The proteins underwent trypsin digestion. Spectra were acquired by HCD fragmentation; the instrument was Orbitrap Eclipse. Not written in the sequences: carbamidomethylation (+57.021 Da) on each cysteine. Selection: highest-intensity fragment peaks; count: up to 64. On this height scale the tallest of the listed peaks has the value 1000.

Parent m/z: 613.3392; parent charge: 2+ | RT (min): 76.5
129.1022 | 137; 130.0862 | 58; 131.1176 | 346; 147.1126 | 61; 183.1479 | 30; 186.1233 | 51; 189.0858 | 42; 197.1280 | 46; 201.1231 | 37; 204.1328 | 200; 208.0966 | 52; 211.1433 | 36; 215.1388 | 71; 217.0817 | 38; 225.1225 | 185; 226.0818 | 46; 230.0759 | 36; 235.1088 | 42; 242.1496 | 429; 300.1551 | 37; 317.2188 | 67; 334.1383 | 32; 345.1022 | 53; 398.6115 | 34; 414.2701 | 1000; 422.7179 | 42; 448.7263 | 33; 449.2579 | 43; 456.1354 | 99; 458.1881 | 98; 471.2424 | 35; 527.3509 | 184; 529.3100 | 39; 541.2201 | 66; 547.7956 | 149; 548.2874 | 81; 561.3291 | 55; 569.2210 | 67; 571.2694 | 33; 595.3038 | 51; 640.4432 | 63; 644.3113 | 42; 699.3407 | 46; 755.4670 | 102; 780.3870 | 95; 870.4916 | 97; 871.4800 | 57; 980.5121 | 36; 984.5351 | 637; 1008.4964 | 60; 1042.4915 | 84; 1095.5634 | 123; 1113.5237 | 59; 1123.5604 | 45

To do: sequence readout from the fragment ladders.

Since the precursor at m/z 613.3392 has charge 2+, its neutral mass is 1224.664 Da.

y ladder, read from the C-terminal end, beginning with water plus a proton (19.018):
y1 147.1126: +128.0948 = K
y2 204.1328: +57.0202 = G
y3 317.2188: +113.0860 = L/I
y4 414.2701: +97.0513 = P
y5 527.3509: +113.0808 = L/I
y6 640.4432: +113.0923 = L/I
y7 755.4670: +115.0238 = D
y8 870.4916: +115.0246 = D
y9 984.5351: +114.0435 = N
Whole peptide (MH+) minus the last y ion: 241.14 = a gap, perhaps L/I + Q

From a start of one proton (1.007), the b ions read from the N-terminal end:
b2 242.1496: +241.1423 = a gap, perhaps L/I + Q
b? 699.3407: +457.1911 = residues left unassigned

Result: (241.1423 Da)NDDLLPLGK, incomplete where a mass is shown. Any L could be I.

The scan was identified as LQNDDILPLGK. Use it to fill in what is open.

241.1423 Da is LQ, whose residues add up to 241.143.
Its calculated mass is 1224.671 Da, and the precursor gives 1224.664.

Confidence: high, 99%
Peak labels:
- y4, 414.2701
- y9, 984.5351
- b2, 242.1496
- y2, 204.1328
- b2-NH3, 225.1225
- y5, 527.3509
- y10-H2O 2+, 547.7956
- y1-H2O, 129.1022
- y10-NH3, 1095.5634
- y7, 755.4670
- internal NDDI, 458.1881
- y8, 870.4916
- y10-NH3 2+, 548.2874
- y3, 317.2188
- b5-NH3, 569.2210
- y6, 640.4432
- y1, 147.1126
- y1-NH3, 130.0862
- internal NDD, 345.1022
- y2-H2O, 186.1233
- b6, 699.3407
- internal ND, 230.0759
- internal LP, 211.1433
- internal LP-CO, 183.1479